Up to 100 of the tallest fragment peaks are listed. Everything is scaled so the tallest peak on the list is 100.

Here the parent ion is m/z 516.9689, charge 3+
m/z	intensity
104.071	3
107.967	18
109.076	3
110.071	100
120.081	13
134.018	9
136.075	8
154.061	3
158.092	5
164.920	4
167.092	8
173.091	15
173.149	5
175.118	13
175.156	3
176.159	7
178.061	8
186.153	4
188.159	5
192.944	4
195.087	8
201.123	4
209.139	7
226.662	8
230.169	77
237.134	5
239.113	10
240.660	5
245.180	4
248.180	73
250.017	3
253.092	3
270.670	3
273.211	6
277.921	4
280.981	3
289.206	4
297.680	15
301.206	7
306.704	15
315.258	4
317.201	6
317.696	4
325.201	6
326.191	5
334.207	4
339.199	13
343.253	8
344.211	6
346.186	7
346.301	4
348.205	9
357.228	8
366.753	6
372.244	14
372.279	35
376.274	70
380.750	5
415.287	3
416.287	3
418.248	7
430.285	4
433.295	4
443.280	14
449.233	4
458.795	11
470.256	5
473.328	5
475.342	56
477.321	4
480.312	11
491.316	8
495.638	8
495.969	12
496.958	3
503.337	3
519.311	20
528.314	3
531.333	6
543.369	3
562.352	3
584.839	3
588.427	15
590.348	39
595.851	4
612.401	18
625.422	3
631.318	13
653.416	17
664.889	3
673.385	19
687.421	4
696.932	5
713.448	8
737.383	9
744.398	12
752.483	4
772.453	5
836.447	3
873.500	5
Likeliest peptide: [TMT6plex]-AAFAM[Oxidation]VTHVK[TMT6plex]
Probability correct: 99%
PTMs: a TMT 6/10/11-plex tag on the N-terminus, oxidation on M5 and a TMT 6/10/11-plex tag on K10 | Elemental formula: C65[13C]8H119N15[15N]2O17S | Calculated mass: 1547.8900 Da | Precursor mass error: -3.3 ppm | Bonds covered: 9 of 9 | Organism: Mus musculus | Measured neutral mass: 1547.885 Da | Order not fixed by the main ion series: none
Ion assignments: y1 at 376.274 | y2 at 475.342 | y3 at 612.401 | y3 2+ at 306.704 | y4 at 713.448 | y4 2+ at 357.228 | b1 at 301.206 | b2 at 372.244 | b3 at 519.311 | b4 at 590.348 | b5 at 737.383 | b6 at 836.447 | b5-CH4SO at 673.385 | b6-CH4SO at 772.453 | b7-CH4SO at 873.500 | a1 at 273.211 | a3 at 491.316 | a4 at 562.352 | precursor-CH4SO 3+ at 495.638 | imm H at 110.071 | imm F at 120.081 | whole tag at 230.169 | precursor-CH4SO 3+ isotope at 495.969

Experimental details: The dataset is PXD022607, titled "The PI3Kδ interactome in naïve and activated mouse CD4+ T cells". The sample was obtained from Mus musculus. The enzyme used for digestion was trypsin. The mass spectrometer used was Q Exactive Plus, with HCD as the fragmentation method.